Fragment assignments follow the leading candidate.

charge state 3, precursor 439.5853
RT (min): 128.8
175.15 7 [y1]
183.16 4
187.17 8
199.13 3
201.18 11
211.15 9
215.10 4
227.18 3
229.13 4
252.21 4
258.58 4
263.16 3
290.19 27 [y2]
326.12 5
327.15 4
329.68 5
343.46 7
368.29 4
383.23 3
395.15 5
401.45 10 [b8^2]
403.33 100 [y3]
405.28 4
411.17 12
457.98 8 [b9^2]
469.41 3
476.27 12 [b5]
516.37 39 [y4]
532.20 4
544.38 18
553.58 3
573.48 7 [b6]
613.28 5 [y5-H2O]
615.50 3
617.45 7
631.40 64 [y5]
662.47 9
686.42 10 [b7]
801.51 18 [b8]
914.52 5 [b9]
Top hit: APHGIPIDLLDR, probability 99%
Elemental formula: C59H97N17O17
Monoisotopic mass: 1315.7248 Da
Backbone bonds with an ion: 7 of 11
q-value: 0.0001
Residues the ladder does not order: A1-I5

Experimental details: The biological material was derived from Leishmania donovani. Experimental condition: strain: HU3; material: promastigote cells; time: mid-logarithmic growth phase; medium: RPMI with 10% fetal bovine serum and hemin. enzyme=trypsin. Run on LTQ Orbitrap Velos. Expect fragment mass errors of up to 0.5 m/z.